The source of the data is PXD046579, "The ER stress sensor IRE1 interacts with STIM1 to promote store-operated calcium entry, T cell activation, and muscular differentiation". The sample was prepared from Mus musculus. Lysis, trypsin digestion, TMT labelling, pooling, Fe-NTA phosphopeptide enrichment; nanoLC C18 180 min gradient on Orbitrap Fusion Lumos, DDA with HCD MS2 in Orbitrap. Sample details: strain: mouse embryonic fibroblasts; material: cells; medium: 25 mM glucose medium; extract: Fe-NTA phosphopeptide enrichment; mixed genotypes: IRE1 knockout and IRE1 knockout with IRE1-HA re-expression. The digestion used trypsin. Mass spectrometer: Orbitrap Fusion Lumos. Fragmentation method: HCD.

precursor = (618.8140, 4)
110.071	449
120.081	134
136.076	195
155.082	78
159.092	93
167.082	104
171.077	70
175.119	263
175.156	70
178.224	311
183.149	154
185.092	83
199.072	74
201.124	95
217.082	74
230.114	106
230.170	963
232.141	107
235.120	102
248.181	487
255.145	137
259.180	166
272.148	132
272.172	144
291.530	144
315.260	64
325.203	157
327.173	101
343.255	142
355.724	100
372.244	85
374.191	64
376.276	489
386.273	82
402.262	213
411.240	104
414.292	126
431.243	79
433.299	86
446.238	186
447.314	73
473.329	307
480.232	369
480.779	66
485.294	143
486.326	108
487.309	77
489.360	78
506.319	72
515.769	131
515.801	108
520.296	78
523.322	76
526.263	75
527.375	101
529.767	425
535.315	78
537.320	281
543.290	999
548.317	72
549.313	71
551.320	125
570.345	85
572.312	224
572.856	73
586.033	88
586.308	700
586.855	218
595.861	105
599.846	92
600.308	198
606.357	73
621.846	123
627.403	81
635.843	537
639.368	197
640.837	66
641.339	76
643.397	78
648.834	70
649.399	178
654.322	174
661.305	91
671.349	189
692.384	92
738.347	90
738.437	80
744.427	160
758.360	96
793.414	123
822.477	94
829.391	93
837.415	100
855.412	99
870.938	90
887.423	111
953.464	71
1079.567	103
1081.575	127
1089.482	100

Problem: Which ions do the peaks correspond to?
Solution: 175.119: y1 +R, 272.172: y2 +P, 446.238: y4 +SS, 543.290: y5 +P, 272.148: y5^2, 671.349: y6 +Q, 887.423: y8 +SE, 1089.482: y10 +SD, 386.273: b1 +(+229.16)-R, 374.191: b4^2 +PPS(+79.97), 480.232: b6^2 +PD, 529.767: b7^2 +V, 586.308: b8^2 +I, 635.843: b9^2 +V, 692.384: b10^2 +L, 793.414: b12^2 +SD, 255.145: y2-17, 526.263: y5-17, 654.322: y6-17, 327.173: y6-18^2, 649.399: b4-98, 325.203: b4-98^2, 431.243: b6-98^2, 480.779: b7-98^2, 537.320: b8-98^2, 586.855: b9-98^2, 643.397: b10-98^2, 744.427: b12-98^2, 230.170: intact tag

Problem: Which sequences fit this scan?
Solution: (+229.16)-RPPS(+79.97)PDVIVLSDSEQPSSPR
Confidence in the match: 99%

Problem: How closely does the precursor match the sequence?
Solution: The expected m/z is 618.8138, making the error +0.4 ppm.

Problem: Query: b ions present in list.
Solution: b1, b4, b6, b7, b8, b9, b10 and b12.

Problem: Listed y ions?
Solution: y1, y2, y4, y5, y6, y8 and y10.